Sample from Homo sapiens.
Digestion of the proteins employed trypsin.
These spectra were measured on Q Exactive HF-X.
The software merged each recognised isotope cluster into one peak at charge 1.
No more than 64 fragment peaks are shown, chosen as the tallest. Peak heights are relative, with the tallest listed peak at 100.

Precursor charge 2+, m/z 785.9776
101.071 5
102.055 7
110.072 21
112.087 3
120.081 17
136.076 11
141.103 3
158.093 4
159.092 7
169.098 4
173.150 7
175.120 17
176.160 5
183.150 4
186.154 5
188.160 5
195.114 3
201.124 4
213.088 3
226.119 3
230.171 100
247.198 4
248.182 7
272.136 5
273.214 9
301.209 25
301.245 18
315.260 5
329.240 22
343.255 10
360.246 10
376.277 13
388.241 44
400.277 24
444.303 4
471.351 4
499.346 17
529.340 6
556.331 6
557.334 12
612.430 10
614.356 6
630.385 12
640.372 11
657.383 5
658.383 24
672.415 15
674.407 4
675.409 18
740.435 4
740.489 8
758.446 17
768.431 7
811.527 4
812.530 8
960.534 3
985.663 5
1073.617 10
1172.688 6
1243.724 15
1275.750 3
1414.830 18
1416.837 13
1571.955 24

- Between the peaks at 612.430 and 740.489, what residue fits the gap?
  For a gap of 128.059, the match is glutamine (Q), with residue mass 128.059.

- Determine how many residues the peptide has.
  Length: 13 residues.

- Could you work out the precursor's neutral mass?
  First m/z − 1.00728, then × 2: 1569.941 Da.

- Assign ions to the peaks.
  y1 +R 175.120
b1 +(+229.16)-V 329.240
b2 +A 400.277
b3 +V 499.346
b4 +L 612.430
b5 +Q 740.489
b6 +A 811.527
y1-NH3 158.093
y2-NH3 272.136
a1 301.245
a3 471.351
imm. Q 101.071
imm. R-NH3 112.087
cleaved tag 230.171

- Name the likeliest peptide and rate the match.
  (+229.16)-VAVLQALASTVNR [high]

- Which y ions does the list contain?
  y1.

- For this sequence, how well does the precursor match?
  The calculated m/z is 785.9775, so the error is +0.1 ppm.

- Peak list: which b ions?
  b1, b2, b3, b4, b5 and b6.